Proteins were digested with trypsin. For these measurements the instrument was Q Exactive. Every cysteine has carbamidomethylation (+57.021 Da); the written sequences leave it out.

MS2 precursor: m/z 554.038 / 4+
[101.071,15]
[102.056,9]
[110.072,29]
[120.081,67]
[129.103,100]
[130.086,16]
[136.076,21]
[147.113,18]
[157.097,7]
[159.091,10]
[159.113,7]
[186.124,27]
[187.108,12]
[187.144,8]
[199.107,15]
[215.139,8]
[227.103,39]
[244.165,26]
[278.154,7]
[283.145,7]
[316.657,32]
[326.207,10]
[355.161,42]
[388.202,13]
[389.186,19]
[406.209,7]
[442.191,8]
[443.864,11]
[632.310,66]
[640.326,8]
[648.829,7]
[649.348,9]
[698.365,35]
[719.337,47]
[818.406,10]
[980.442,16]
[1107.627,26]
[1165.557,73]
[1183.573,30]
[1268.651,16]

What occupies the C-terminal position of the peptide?
That is lysine (K).

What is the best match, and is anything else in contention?
1. GKIDFHPETGTLVVSPEQMK: secure, 99%

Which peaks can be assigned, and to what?
- 129.103: y1-H2O+
- 1165.557: b11-H2O+
- 120.081: imm(F)
- 632.310: y5+
- 719.337: y6+
- 355.161: internal PEQ
- 227.103: internal PE
- 698.365: b6+
- 316.657: y5++
- 1183.573: b11+
- 110.072: imm(H)
- 186.124: b2+
- 389.186: y3-NH3+
- 147.113: y1+
- 130.086: y1-NH3+
- 199.107: b4-NH3++
- 101.071: imm(Q)
- 388.202: y3-H2O+
- 187.108: internal VS
- 818.406: y7+
- 102.056: imm(E)
- 442.191: internal SPEQ
- 215.139: internal TL
- 187.144: internal TL-CO
- 640.326: b12-NH3++
- 406.209: y3+
- 278.154: y2+
- 648.829: b12++
- 159.113: internal VS-CO